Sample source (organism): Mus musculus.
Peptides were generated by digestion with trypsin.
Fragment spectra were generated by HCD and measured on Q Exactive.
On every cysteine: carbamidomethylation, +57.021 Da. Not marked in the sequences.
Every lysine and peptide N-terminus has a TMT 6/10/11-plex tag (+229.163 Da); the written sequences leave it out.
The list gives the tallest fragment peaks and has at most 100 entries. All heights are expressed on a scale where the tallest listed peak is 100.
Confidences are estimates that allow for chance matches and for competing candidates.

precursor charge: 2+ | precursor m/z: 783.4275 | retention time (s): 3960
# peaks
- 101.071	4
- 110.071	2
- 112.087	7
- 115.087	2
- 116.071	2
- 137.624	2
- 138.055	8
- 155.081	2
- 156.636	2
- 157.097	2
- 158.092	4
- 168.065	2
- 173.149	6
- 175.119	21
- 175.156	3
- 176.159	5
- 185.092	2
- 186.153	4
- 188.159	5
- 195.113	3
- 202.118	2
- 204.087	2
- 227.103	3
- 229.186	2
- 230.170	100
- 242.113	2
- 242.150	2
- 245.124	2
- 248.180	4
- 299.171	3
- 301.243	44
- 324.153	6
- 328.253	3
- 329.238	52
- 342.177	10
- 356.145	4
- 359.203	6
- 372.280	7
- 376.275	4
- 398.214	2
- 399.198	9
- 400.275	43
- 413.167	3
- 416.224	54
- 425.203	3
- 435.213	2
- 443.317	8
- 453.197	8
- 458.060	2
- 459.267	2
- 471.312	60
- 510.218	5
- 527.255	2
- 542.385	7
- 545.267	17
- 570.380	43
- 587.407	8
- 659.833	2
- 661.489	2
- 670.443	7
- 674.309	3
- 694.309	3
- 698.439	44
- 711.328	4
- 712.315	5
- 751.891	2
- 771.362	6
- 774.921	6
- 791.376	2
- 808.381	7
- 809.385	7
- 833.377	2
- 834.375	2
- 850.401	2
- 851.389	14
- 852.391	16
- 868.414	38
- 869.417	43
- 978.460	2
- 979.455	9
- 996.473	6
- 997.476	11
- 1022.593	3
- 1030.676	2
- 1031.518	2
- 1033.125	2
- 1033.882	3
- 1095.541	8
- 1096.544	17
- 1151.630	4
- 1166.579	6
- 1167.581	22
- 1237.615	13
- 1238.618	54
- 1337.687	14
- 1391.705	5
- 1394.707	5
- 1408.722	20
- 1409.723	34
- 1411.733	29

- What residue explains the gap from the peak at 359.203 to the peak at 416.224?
  Here the gap is 57.021, a match for glycine (G) with its residue mass of 57.021.

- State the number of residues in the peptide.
  13 amino acid residues.

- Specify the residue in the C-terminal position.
  That is arginine (R).

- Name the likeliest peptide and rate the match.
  {"VAAVQPPEEGPSR": "99%"}

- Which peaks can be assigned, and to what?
  tag ion (230.170) | b3 (471.312) | y4 (416.224) | b1 (329.238) | b5 (698.439) | a1 (301.243) | b2 (400.275) | b4 (570.380) | y8 (868.414) | y1 (175.119) | y5 (545.267) | y8-NH3 (851.389) | y12 (1237.615) | y3-NH3 (342.177) | y9-NH3 (979.455) | y4-NH3 (399.198) | a3 (443.317) | PPEE internal (453.197) | y10 (1095.541) | a5 (670.443) | imm. R-NH3 (112.087) | a2 (372.280) | a4 (542.385) | y9 (996.473) | y7 (771.362) | parent-NH3 2+ (774.921) | PPE internal (324.153) | y11 (1166.579) | y3 (359.203) | PPEEG internal (510.218) | PEE internal (356.145) | y1-NH3 (158.092) | imm. Q (101.071) | AVQ internal (299.171) | PE internal (227.103) | PP internal (195.113) | PEEG internal (413.167) | y6 (674.309) | GP internal (155.081) | y5-H2O (527.255) | GPS internal (242.113) | PS internal (185.092) | y8-H2O (850.401) | y2-NH3 (245.124) | y9-H2O (978.460) | y4-H2O (398.214) | PS-CO internal (157.097) | AAV internal (242.150)